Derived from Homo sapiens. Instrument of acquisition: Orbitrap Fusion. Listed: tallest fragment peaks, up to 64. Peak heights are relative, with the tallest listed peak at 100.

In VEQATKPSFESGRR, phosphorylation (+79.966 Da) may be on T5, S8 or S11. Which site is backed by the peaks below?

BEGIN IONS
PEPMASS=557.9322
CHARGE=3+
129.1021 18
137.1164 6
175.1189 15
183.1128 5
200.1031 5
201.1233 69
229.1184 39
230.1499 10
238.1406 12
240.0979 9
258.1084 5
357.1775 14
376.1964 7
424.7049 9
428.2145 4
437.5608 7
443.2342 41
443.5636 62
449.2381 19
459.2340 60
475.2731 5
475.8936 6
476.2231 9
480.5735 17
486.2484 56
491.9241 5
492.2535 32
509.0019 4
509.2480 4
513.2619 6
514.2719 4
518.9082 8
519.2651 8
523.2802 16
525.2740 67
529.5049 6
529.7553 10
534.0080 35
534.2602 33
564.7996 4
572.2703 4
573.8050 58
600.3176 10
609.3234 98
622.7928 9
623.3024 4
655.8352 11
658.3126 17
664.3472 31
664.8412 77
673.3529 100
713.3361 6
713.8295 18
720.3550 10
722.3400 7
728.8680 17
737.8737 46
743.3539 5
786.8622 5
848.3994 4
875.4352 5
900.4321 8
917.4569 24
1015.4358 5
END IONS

The peptide is VEQATKPS[+79.9663]FESGRR; the site is S8. With the modification on S8 there is a fit to y9++ at 572.2703 and y8 at 1015.4358; with it on T5 there is not. Putting the modification on S8 matches y4++ at 238.1406, y6++ at 376.1964 and y4 at 475.2731; putting it on S11 does not.

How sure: fairly high
Annotated peaks: 673.35 y12-H3PO4++ | 609.32 y11-H3PO4++ | 201.12 a2 | 525.27 p-H3PO4+++ | 459.23 y8-H3PO4++ | 573.81 y10-H3PO4++ | 737.87 y13-H3PO4++ | 229.12 b2 | 917.46 y8-H3PO4 | 713.83 y12-NH3++ | 658.31 y11++ | 523.28 y9-H3PO4++ | 175.12 y1 | 357.18 b3 | 238.14 y4++ | 230.15 TK internal | 240.10 EQ-H2O internal | 622.79 y10++ | 376.20 y6++ | 722.34 y12++ | 713.34 y12-H2O++ | 475.27 y4 | 258.11 EQ internal | 786.86 y13++ | 1015.44 y8 | 200.10 QA internal | 428.21 b4 | 572.27 y9++ | 623.30 y10++ 13C